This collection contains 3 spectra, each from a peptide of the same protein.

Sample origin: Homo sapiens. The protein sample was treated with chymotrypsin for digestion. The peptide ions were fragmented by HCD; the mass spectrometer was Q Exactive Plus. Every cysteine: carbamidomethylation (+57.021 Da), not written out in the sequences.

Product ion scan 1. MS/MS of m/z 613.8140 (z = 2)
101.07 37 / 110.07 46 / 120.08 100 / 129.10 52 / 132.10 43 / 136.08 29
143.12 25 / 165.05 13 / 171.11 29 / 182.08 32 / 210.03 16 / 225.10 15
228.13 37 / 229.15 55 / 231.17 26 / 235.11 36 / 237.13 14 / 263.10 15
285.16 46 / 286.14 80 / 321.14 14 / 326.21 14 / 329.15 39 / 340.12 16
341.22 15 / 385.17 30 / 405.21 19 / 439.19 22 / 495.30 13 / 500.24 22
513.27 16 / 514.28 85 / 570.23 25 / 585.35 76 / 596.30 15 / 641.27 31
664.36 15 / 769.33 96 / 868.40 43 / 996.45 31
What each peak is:
- y1 +L, 132.10
- y2 +V, 231.17
- b2 +SH, 225.10
- b3 +D, 340.12
- b4 +V, 439.19
- b5 +M, 570.23
- b6 +A, 641.27
- b6++, 321.14
- b7 +Q, 769.33
- b7++, 385.17
- b8 +V, 868.40
- b9 +Q, 996.45
- y3-H2O, 341.22
- Q immonium, 101.07
- H immonium, 110.07
Call: SHDVMAQVQVL
Reliability: 0.99

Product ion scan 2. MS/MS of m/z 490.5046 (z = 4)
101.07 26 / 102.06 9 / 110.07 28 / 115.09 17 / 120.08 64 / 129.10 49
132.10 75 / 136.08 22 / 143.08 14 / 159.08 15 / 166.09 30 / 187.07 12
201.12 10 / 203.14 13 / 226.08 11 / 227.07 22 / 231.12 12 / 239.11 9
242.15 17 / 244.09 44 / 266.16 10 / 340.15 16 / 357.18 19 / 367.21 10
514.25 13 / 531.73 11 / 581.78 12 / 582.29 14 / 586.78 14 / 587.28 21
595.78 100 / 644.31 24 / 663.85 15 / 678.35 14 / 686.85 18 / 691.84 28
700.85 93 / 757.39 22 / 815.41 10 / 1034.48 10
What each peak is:
- y1 +L, 132.10
- y2 +A, 203.14
- b2 +KH, 266.16
- b3 +T, 367.21
- b6 +PVD, 678.35
- b7 +H, 815.41
- b9++ +PD, 514.25
- b10++ +Y, 595.78
- b11++ +P, 644.31
- b12++ +L, 700.85
- b13++ +L, 757.39
- b10-H2O++, 586.78
- b12-H2O++, 691.84
- int. DA-CO, 159.08
- int. DA, 187.07
- int. HT, 239.11
- int. LQ, 242.15
- int. QD, 244.09
- int. LQD, 357.18
- Q immonium, 101.07
- H immonium, 110.07
- Y immonium, 136.08
- b10-H2O++ iso1, 587.28
Call: KHTPVDHPDYPLLQDAL
Reliability: 0.99

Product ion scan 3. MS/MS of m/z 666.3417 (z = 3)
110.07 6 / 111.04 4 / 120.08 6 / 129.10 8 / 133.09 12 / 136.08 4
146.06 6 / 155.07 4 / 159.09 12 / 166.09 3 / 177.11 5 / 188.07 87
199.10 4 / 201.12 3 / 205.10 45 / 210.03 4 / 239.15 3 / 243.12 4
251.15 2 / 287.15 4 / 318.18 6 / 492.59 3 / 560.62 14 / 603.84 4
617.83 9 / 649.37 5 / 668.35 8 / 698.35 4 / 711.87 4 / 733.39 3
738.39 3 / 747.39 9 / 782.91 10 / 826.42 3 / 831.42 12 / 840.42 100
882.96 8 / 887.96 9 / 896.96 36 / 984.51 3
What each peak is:
- y1 +W, 205.10
- y2 +I, 318.18
- b6, 698.35
- b9 +SKA, 984.51
- b11++ +HL, 617.83
- b12++ +T, 668.35
- b13++ +S, 711.87
- b14++ +A, 747.39
- b15++ +A, 782.91
- b16++ +D, 840.42
- b17++ +I, 896.96
- b14-H2O++, 738.39
- b16-H2O++, 831.42
- b17-H2O++, 887.96
- int. HL, 251.15
- H immonium, 110.07
- W immonium, 159.09
Call: RPSEVESKAHLTSAADIW
Reliability: 0.99

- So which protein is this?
  Active breakpoint cluster region-related protein (ABR, Q12979).

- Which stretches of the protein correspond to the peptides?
  KHTPVDHPDYPLLQDAL (255-271), RPSEVESKAHLTSAADIW (806-823), SHDVMAQVQVL (824-834).

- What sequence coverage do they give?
  The protein has 859 residues and they cover 46 of them (5%).